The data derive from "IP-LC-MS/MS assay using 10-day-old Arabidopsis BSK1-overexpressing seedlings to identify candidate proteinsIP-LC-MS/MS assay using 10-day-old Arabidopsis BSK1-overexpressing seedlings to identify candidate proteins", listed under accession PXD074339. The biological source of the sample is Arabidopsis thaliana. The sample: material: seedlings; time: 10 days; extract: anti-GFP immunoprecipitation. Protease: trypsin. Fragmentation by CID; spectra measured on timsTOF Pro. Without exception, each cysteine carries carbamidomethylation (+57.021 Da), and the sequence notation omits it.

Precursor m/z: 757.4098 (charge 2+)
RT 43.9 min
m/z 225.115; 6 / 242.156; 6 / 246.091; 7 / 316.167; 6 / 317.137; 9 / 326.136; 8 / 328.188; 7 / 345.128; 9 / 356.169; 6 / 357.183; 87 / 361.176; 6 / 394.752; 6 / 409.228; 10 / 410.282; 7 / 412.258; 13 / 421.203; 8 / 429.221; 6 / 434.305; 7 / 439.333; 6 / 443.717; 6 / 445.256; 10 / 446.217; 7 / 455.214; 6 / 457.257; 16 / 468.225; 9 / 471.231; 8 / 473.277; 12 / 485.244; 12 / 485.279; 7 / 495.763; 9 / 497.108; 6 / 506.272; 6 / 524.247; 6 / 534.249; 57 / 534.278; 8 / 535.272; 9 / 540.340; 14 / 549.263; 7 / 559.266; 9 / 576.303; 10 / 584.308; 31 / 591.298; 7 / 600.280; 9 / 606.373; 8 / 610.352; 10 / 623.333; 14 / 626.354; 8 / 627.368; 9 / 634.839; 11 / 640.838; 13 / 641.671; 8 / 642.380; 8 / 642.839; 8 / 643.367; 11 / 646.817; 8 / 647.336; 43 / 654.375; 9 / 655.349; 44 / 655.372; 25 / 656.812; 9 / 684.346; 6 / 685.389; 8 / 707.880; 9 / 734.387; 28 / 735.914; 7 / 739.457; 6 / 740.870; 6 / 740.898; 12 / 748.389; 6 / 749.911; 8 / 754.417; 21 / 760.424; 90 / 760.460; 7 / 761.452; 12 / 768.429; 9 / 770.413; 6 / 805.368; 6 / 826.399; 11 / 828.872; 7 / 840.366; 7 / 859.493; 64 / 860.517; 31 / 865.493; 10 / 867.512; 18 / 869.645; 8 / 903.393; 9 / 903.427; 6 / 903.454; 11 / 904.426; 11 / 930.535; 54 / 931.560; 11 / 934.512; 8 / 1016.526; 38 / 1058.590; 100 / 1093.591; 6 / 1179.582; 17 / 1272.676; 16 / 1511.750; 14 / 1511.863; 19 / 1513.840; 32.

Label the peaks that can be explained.
y4 = 534.249; y5 +L = 647.336; y6 +L = 760.424; y7 +V = 859.493; y8 +A = 930.535; y9 +Q = 1058.590; y11 +DV = 1272.676; b2 +LQ = 242.156; b3 +D = 357.183; b5 +VQ = 584.308; b6 +A = 655.349; b7 +V = 754.417; b8 +L = 867.512; y8-NH3++ = 457.257; precursor = 1513.840; internal QAVL = 412.258

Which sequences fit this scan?
LQDVQAVLLCAQR, probability 0.99

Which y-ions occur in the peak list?
y4, y5, y6, y7, y8, y9 and y11.

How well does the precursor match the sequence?
Compared with the calculated m/z (757.4114), the error amounts to -2.1 ppm.